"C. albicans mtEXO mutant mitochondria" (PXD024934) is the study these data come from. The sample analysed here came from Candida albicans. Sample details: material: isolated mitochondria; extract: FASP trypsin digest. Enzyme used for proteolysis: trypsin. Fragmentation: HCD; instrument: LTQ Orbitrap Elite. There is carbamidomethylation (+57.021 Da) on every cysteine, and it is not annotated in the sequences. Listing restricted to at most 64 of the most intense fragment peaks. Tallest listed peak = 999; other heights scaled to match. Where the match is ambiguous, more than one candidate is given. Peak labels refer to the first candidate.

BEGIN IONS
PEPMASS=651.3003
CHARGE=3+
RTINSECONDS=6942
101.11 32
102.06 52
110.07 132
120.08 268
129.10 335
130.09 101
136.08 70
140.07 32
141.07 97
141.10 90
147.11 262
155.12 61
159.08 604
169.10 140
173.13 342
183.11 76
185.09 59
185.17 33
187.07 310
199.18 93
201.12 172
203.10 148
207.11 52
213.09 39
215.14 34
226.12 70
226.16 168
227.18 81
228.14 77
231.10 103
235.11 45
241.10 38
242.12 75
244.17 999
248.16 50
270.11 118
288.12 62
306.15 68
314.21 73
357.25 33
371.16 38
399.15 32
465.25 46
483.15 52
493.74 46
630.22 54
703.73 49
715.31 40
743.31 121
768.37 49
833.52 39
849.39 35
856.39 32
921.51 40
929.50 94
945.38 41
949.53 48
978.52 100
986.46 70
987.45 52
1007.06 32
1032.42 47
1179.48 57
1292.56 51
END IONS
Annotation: y1 = 147.11; y2 = 244.17; y3 = 357.25; y8 = 986.46; y8 2+ = 493.74; y13 2+ = 768.37; b2 = 187.07; b3 = 288.12; y1-H2O = 129.10; y1-NH3 = 130.09; y2-H2O = 226.16; b3-H2O = 270.11; b4-H2O = 399.15; a2 = 159.08; int TE-CO = 203.10; int SF-CO = 207.11; int TE-H2O = 213.09; int TE = 231.10; int SF = 235.11; int SFA = 306.15; int HDDD = 483.15; immonium K = 101.11; immonium E = 102.06; immonium H = 110.07; immonium F = 120.08
Suggested sequence: DATESFAMLHDDDFIPK (99%)
Mass error: +6.2 ppm; Share of listed intensity explained: 60%; Bond coverage: 7 of 16; Observed mass: 1950.879 Da; Order not fixed by the main ion series: D1-A2, S5-L9, H10-F14